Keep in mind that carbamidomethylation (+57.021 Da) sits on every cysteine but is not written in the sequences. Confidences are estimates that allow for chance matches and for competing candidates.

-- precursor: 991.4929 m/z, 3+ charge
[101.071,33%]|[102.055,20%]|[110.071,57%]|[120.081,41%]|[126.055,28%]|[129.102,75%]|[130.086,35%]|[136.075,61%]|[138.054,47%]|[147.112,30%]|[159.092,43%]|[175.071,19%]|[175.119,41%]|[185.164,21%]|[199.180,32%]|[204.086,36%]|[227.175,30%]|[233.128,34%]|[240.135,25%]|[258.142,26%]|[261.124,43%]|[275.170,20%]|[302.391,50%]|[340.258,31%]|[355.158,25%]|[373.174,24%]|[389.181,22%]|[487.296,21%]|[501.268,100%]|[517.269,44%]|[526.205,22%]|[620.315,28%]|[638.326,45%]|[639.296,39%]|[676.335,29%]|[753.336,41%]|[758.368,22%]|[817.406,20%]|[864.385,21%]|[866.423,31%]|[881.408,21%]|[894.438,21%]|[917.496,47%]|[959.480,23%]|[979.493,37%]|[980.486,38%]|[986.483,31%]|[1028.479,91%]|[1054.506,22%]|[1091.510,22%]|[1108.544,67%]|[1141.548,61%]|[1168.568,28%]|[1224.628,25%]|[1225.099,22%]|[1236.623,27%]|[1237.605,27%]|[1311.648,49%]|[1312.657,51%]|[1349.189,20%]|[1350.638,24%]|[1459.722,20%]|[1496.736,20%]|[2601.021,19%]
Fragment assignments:
m/z 147.112: y1
m/z 275.170: y2
m/z 501.268: y4
m/z 638.326: y5
m/z 881.408: y7
m/z 1028.479: y8
m/z 1141.548: y9
m/z 1311.648: y11
m/z 526.205: b4
m/z 639.296: b5
m/z 753.336: b6
m/z 866.423: b7
m/z 979.493: b8
m/z 1108.544: b9
m/z 1236.623: b10
m/z 676.335: b11^2
m/z 129.102: y1-18
m/z 130.086: y1-17
m/z 258.142: y2-17
m/z 620.315: y5-18
m/z 864.385: y7-17
m/z 1237.605: y10-17
m/z 1091.510: b9-17
m/z 1496.736: b12-18
m/z 199.180: internal-LL-28
m/z 227.175: internal-LL
m/z 355.158: internal-PEQ
m/z 373.174: internal-EKD
m/z 101.071: imm(Q)
m/z 102.055: imm(E)
m/z 110.071: imm(H)
m/z 120.081: imm(F)
m/z 136.075: imm(Y)
m/z 980.486: b8 iso1
m/z 1312.657: y11 iso1
Candidates, best first: {"VCEHLNLLEKDYFGLLFQDHPEQK": 0.99}
Modified residues: only the fixed ones | Molecular formula: C135H202N34O40S | Matched intensity: 62% | Bonds covered: 16 of 23 | From protein: Band 4.1-like protein 2 (Epb41l2, O70318) | Neutral mass: 2971.457 Da

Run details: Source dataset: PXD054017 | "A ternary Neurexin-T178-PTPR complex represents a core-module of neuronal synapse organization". The study's record names Mus musculus and Rattus norvegicus. The sample: material: brain membrane fraction; treatment: none (input membranes); method: Q Exactive HF-X, HCD top25. Protease for the digest: trypsin. Frag. method: HCD.